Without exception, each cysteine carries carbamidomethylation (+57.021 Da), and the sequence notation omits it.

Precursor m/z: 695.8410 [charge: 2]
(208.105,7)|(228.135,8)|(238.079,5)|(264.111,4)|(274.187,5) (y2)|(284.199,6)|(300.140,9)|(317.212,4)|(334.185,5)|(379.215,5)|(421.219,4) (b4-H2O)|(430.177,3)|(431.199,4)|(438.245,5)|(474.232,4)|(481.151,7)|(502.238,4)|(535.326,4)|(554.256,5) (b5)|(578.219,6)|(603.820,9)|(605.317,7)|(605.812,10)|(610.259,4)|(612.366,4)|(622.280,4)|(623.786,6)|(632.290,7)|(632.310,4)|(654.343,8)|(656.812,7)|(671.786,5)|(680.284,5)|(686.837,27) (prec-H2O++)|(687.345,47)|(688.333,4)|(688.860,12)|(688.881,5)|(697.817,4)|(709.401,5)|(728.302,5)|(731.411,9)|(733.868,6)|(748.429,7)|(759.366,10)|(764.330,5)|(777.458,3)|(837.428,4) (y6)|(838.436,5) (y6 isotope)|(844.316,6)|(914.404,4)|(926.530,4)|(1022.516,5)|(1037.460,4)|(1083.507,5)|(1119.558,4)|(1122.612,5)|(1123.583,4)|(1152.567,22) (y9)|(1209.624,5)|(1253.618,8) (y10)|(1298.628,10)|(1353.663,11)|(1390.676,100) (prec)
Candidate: HTSIDWFETVR
Estimated confidence: 90%
Alternatives: none
Formula: C63H91N17O19; Explained intensity: 34%; Protein: DNA-binding response regulator, OmpR family, contains REC and winged-helix (WHTH) domain (SAMN05444388_101308, A0A1M6RA59); Location: 206-216; Species: Flavobacterium johnsoniae; Neutral mass: 1389.667 Da

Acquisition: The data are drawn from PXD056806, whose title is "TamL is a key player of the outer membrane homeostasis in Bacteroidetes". Taxon: Flavobacterium johnsoniae. Experimental condition: medium: CYE medium. Protease for the digest: trypsin. The mass spectrometer used for acquisition was timsTOF Pro.